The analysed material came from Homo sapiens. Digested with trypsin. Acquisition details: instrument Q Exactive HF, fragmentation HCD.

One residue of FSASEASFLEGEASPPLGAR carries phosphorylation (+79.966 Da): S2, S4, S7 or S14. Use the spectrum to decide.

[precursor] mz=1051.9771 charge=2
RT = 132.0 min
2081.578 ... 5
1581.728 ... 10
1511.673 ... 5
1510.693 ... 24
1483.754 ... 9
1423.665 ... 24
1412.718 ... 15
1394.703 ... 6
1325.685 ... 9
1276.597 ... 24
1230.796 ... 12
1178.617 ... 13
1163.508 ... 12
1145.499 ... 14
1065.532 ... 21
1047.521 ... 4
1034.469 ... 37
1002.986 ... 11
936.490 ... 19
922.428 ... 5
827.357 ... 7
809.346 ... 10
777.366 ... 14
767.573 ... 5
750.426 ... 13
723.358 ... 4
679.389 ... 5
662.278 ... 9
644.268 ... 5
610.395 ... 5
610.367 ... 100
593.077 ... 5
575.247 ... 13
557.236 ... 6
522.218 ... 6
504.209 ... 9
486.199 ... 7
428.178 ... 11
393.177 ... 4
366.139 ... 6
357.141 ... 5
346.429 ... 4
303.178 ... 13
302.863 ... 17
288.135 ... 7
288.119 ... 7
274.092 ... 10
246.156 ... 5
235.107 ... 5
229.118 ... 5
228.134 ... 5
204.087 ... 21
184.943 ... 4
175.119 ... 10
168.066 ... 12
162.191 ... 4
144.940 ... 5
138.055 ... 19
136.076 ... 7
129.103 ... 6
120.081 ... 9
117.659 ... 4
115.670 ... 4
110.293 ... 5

It is S14, and not S7, that fits y10 at 1034.469, y12 at 1276.597 and y13 at 1423.665. The ion evidence from y10 at 1034.469, y12 at 1276.597 and y14 at 1510.693 matches a modified S14 and not a modification on S4. The signal assigned to y10 at 1034.469, y12 at 1276.597 and y14 at 1510.693 is compatible with S14 and not with S2. The modification resides on S14; written in full, FSASEASFLEGEAS[Phospho]PPLGAR.

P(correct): 99%
Matched peaks: 120.08 is F immonium, 175.12 is y1, 235.11 is b2, 246.16 is y2, 288.12 is ASE internal, 288.14 is b3-18, 303.18 is y3, 393.18 is b4, 504.21 is b5-18, 522.22 is b5, 575.25 is b6-18, 610.37 is y6, 662.28 is b7-18, 679.39 is y7-98, 750.43 is y8-98, 777.37 is y7, 809.35 is b8-18, 827.36 is b8, 922.43 is b9-18, 936.49 is y10-98, 1002.99 is p-98(2+), 1034.47 is y10, 1065.53 is y11-98, 1145.50 is y11-18, 1163.51 is y11, 1178.62 is y12-98, 1276.60 is y12, 1325.69 is y13-98, 1412.72 is y14-98, 1423.67 is y13, 1483.75 is y15-98, 1510.69 is y14, 1581.73 is y15